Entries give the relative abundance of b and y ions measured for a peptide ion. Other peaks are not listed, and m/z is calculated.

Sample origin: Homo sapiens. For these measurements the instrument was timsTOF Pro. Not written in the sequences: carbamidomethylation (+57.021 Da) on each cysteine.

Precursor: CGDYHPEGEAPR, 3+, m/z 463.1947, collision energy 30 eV
333.086 256 b3
343.209 279 y3
529.273 296 y5
585.762 176 y10 2+
658.315 276 y6
755.368 999 y7
892.427 94 y8

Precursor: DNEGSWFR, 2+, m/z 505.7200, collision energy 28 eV
508.267 616 y3
595.299 774 y4
652.320 999 y5
781.363 874 y6
895.406 641 y7

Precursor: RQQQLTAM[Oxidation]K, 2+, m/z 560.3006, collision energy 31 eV
365.185 517 y3
466.233 754 y4
541.284 605 b4
579.317 61 y5
654.368 612 b5
755.416 999 b6
826.453 510 b7
835.434 442 y7
973.488 544 b8

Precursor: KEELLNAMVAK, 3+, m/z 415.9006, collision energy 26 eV
218.150 493 y2
387.187 999 b3
448.259 226 y4
500.271 407 b4
519.296 430 y5
613.356 497 b5
633.339 411 y6
727.398 294 b6
746.423 312 y7

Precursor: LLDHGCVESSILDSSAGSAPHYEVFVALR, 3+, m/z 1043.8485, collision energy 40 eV
605.377 503 y5
615.835 579 y10 2+
651.354 579 y11 2+
704.445 736 y6
723.380 691 y13 2+
802.415 556 y15 2+
833.488 548 y7
914.923 729 b18 2+
924.424 646 b8
1060.045 654 y20 2+
1103.561 999 y21 2+
1211.573 503 b11
1388.732 330 y12

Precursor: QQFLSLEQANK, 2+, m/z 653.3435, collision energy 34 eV
332.193 756 y3
460.251 999 y4
589.294 551 y5
604.309 999 b5
702.378 560 y6
789.410 934 y7
902.494 644 y8
1049.563 616 y9

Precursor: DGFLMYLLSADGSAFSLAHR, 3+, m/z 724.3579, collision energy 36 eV
312.178 619 y2
320.124 458 b3
383.215 999 y3
433.208 767 b4
496.299 580 y4
564.249 470 b5
583.331 245 y5
609.797 722 y12 2+
666.339 400 y13 2+
722.881 477 y14 2+
727.312 64 b6
730.399 477 y6
801.437 490 y7
804.412 709 y15 2+
840.396 612 b7
869.933 567 y16 2+
888.469 838 y8
945.490 393 y9
1060.517 728 y10
1131.554 606 y11
1218.586 309 y12
1331.670 303 y13

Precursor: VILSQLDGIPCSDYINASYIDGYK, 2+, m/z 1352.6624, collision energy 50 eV
769.445 999 b7
826.467 211 b8
916.441 619 y8
939.551 469 b9
1030.484 557 y9

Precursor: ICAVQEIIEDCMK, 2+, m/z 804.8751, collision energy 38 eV
274.122 629 b2
278.153 664 y2
345.159 412 b3
444.228 147 b4
553.211 999 y4
572.286 342 b5
682.253 740 y5
701.329 363 b6
795.338 566 y6
814.413 719 b7
908.422 440 y7
1037.464 664 y8
1165.523 524 y9
1264.591 524 y10
1335.628 566 y11

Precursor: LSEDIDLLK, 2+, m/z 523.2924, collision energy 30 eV
260.197 378 y2
373.281 493 y3
445.193 436 b4
488.308 979 y4
601.392 333 y5
673.304 210 b6
716.419 839 y6
786.388 140 b7
845.461 103 y7
899.472 280 b8
932.494 999 y8

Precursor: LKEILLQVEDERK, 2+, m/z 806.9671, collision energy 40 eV
242.186 390 b2
371.229 720 b3
432.257 558 y3
484.313 999 b4
547.283 467 y4
597.397 284 b5
676.326 431 y5
710.481 264 b6
775.394 695 y6
838.540 314 b7
903.453 533 y7
937.608 309 b8
1016.537 46 y8
1129.621 294 y9
1181.678 441 b10
1242.705 467 y10
1371.748 340 y11